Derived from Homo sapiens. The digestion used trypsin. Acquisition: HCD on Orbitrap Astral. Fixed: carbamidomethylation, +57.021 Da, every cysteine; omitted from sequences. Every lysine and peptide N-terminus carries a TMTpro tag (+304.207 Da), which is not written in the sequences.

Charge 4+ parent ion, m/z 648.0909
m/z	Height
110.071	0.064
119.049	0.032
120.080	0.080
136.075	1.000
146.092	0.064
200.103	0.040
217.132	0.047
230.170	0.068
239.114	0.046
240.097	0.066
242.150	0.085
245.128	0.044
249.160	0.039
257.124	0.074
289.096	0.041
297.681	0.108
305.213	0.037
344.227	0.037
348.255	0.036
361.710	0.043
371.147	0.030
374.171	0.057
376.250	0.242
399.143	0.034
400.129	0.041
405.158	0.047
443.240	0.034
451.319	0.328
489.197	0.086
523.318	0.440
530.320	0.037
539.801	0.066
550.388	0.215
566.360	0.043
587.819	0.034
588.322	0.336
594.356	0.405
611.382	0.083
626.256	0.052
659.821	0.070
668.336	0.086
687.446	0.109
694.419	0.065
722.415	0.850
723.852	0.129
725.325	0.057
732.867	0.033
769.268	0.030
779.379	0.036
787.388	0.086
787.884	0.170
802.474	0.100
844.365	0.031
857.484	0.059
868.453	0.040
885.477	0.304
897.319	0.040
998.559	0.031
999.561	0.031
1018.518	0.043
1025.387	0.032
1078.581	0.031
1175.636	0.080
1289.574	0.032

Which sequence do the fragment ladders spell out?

Neutral mass 2588.334 Da (precursor m/z 648.0909, 4+).

From a start of water plus a proton (19.018), the y ions read from the C-terminal end:
y1 451.319: +432.301 = K(+304.21)
y2 550.388: +99.069 = V
y3 687.446: +137.058 = H
y4 802.474: +115.028 = D
y6 1078.581: +276.107 = a gap that fits E + F (order open)
y7 1175.636: +97.055 = P
Gap between the last y ion and the whole peptide (MH+): 1413.71 = residues not identified by this step

b-ion series, N-terminus onward, starting at 1.007 (a proton):
b1 376.250: +375.243 = A with the terminal +304.21
b2 523.318: +147.068 = F
b3 594.356: +71.038 = A
b4 722.415: +128.059 = Q
b5 885.477: +163.062 = Y
b6 998.559: +113.082 = L/I

From b 998.559, y 1175.636 and the neutral mass: 416.15 = residues not identified by this step

Together the steps give AFAQYL<gap 416.15>P<gap 276.107>DHVK, with each open stretch written as its mass. Mass does not tell L from I, so L stands for either.

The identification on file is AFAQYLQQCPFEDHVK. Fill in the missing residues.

416.15 = QQC(cam) (calculated 416.148)
276.107 = FE (calculated 276.111)
The whole peptide comes to 2588.334 Da, against 2588.334 measured.

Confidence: almost certain, 99%
Annotation:
136.075  imm. Y
722.415  b4
523.318  b2
594.356  b3
588.322  y7++
451.319  y1
885.477  b5
376.250  b1
550.388  y2
787.884  y10-NH3++
723.852  y9-NH3++
687.446  y3
802.474  y4
489.197  int(PFED)
668.336  y8++
787.388  y10-H2O++
242.150  int(LQ)
120.080  imm. F
1175.636  y7
257.124  int(QQ)
659.821  y8-NH3++
694.419  a4
110.071  imm. H
857.484  a5
725.325  int(PFEDHV)
374.171  int(PFE)
626.256  int(PFEDH)
217.132  int(PF-CO)
405.158  int(CPF)
245.128  int(PF)
566.360  a3
289.096  int(QC)
868.453  b5-NH3
200.103  int(AQ)
305.213  intact tag
344.227  y3++
348.255  a1
999.561  b6 13C
998.559  b6
1078.581  y6